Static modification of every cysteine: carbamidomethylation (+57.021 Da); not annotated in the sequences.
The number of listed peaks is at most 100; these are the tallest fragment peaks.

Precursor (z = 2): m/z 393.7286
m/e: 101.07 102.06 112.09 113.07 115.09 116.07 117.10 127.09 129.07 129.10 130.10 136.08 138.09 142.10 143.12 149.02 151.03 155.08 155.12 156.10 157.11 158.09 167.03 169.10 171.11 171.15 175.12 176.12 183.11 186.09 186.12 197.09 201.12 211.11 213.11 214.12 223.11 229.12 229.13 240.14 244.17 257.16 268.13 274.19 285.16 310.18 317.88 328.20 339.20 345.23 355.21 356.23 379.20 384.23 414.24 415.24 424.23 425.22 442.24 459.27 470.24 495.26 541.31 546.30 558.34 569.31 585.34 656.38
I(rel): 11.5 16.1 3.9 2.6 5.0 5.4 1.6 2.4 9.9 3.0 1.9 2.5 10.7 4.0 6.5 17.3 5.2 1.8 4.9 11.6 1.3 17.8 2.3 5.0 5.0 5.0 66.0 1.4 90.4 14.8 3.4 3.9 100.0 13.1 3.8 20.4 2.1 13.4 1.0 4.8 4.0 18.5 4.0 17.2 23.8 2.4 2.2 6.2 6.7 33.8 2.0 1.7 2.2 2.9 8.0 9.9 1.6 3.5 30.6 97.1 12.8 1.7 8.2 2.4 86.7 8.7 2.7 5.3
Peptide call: EVVNAVR (0.98)
PTMs: none
Chemical formula: C33H59N11O11
Source protein: Collagen alpha-3(VI) chain (COL6A3, A0A5F5PTP6)
Location: 613-619
Organism: Equus caballus
Observed mass: 785.443 Da
What each peak is: 201.12 [a2], 459.27 [y4], 558.34 [y5], 175.12 [y1], 345.23 [y3], 442.24 [y4-NH3], 285.16 [VNA internal], 214.12 [VN internal], 257.16 [y2-NH3], 158.09 [y1-NH3], 274.19 [y2], 102.06 [a1], 186.09 [NA internal], 229.12 [b2], 211.11 [b2-H2O], 541.31 [y5-NH3], 143.12 [AV-CO internal], 328.20 [y3-NH3], 171.11 [AV internal], 112.09 [imm R-NH3], 186.12 [VN-CO internal], 384.23 [VVNA internal], 310.18 [b3-H2O], 495.26 [b5-H2O], 157.11 [y1-H2O]

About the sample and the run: The sample was prepared from Equus caballus. Experimental condition: material: superficial digital flexor tendon interfascicular matrix. The sample was digested using trypsin. Note that the instrument was Q Exactive.